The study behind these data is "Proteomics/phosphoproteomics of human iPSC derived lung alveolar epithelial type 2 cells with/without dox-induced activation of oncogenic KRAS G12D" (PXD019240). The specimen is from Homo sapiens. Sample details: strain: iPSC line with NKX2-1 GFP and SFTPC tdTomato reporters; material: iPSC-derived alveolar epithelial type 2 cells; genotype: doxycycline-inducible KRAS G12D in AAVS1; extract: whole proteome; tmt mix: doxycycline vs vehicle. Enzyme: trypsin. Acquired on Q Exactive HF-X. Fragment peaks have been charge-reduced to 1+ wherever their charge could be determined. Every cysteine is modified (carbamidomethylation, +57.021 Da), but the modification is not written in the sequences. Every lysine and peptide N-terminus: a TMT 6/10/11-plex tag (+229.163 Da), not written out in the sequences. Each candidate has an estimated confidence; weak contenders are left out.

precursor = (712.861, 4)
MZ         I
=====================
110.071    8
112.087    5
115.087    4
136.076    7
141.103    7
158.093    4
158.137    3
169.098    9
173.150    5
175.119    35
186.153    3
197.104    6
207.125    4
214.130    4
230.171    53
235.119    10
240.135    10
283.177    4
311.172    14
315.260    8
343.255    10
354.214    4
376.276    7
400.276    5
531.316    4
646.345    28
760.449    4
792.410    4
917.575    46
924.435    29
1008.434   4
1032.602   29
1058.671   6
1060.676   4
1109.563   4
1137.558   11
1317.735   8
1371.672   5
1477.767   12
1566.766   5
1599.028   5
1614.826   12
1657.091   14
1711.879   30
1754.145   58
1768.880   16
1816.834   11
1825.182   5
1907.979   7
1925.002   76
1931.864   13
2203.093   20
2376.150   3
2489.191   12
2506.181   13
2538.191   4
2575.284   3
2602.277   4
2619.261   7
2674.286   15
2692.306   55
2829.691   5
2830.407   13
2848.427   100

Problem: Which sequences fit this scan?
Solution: LGMDYDGRPHCGLDDSKNIAR
Confidence: 99%

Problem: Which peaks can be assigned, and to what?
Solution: 175.119 [y1+] | 917.575 [y6+] | 1032.602 [y7+] | 1317.735 [y10+] | 1477.767 [y11+] | 1614.826 [y12+] | 1711.879 [y13+] | 1925.002 [y15+] | 2203.093 [y17+] | 2506.181 [y20+] | 343.255 [b1+] | 400.276 [b2+] | 531.316 [b3+] | 646.345 [b4+] | 924.435 [b6+] | 1137.558 [b8+] | 1371.672 [b10+] | 1816.834 [b14+] | 1931.864 [b15+] | 2376.150 [b17+] | 158.093 [y1-NH3+] | 1907.979 [y15-NH3+] | 315.260 [a1+] | 1109.563 [a8+] | 2848.427 [precursor+] | 207.125 [internal PH-CO] | 214.130 [internal GR] | 235.119 [internal PH] | 110.071 [imm(H)] | 112.087 [imm(R-NH3)] | 136.076 [imm(Y)] | 230.171 [whole tag]

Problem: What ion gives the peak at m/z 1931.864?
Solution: The peak at m/z 1931.864 is the ion b15+, which here means the first 15 residues (LGMDYDGRPHCGLDD), charge 1+.

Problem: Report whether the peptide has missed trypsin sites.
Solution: 1, after K17.

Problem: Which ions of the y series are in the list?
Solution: y1, y6, y7, y10, y11, y12, y13, y15, y17 and y20.

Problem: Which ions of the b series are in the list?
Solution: b1, b2, b3, b4, b6, b8, b10, b14, b15 and b17.